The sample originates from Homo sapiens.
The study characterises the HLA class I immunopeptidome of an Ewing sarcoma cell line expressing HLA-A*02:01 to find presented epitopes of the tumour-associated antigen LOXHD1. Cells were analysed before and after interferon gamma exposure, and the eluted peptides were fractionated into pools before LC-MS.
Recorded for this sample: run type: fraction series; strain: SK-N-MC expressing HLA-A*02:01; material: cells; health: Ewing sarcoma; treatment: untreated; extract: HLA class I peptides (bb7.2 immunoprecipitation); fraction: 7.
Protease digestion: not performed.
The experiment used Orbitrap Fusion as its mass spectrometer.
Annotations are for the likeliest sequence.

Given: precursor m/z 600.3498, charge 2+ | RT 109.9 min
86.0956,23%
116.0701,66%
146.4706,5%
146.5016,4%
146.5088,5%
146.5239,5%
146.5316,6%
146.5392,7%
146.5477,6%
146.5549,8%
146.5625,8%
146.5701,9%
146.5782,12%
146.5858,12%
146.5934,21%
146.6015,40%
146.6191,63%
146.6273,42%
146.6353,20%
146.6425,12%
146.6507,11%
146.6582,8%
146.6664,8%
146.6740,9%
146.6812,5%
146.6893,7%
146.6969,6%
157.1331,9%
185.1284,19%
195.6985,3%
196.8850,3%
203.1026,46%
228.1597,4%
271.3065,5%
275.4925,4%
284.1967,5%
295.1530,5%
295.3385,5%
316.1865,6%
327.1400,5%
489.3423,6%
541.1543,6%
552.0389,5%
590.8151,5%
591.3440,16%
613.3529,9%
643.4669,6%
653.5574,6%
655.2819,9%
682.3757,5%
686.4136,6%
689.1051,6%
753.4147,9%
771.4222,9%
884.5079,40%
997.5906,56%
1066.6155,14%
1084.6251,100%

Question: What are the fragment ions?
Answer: 116.07 y1, 203.10 y2, 316.19 y3, 185.13 b2, 284.20 b3, 613.35 b6, 771.42 b8, 884.51 b9, 997.59 b10, 1084.63 b11, 753.41 b8-H2O, 1066.62 b11-H2O, 157.13 a2, 591.34 precursor-H2O^2, 86.10 immonium L/I

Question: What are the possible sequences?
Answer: {"ALVDTLTGILSP": 0.99}

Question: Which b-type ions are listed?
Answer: b2, b3, b6, b8, b9, b10 and b11.

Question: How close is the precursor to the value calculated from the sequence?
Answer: The calculated m/z equals 600.3477; accordingly, the error equals +3.5 ppm.

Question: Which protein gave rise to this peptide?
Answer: Importin-9 (IPO9, Q96P70), residues 24 to 35.

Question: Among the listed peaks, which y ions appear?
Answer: y1, y2 and y3.